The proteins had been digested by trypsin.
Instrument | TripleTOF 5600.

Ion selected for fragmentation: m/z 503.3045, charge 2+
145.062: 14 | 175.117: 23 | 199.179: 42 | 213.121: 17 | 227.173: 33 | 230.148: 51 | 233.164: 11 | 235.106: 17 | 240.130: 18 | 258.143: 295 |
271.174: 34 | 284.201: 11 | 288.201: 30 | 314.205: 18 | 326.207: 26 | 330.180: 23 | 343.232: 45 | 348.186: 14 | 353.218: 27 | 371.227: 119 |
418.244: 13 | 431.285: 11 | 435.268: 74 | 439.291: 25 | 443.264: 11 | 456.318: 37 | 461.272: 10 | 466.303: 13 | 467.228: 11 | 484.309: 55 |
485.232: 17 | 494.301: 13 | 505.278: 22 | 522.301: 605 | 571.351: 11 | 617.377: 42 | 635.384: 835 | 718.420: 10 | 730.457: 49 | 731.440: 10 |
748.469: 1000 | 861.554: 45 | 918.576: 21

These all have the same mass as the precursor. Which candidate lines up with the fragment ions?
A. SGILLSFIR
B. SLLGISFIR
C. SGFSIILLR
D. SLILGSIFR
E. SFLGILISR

It's A: SGILLSFIR. Matched ions (b and y): 15 for A, 11 for B, 7 for C, 7 for D and 4 for E.

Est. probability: 99%
Annotation: 145.06 (b2); 175.12 (y1); 199.18 (internal IL-CO); 227.17 (internal IL); 230.15 (a3); 235.11 (internal SF); 240.13 (b3-H2O); 258.14 (b3); 271.17 (y2-NH3); 288.20 (y2); 314.21 (internal LLS); 343.23 (a4); 353.22 (b4-H2O); 371.23 (b4); 418.24 (y3-NH3); 431.29 (y7 2+); 435.27 (y3); 456.32 (a5); 461.27 (internal LLSF); 466.30 (b5-H2O); 484.31 (b5); 494.30 (p-H2O 2+); 505.28 (y4-NH3); 522.30 (y4); 571.35 (b6); 617.38 (y5-H2O); 635.38 (y5); 718.42 (b7); 730.46 (y6-H2O); 731.44 (y6-NH3); 748.47 (y6); 861.55 (y7); 918.58 (y8)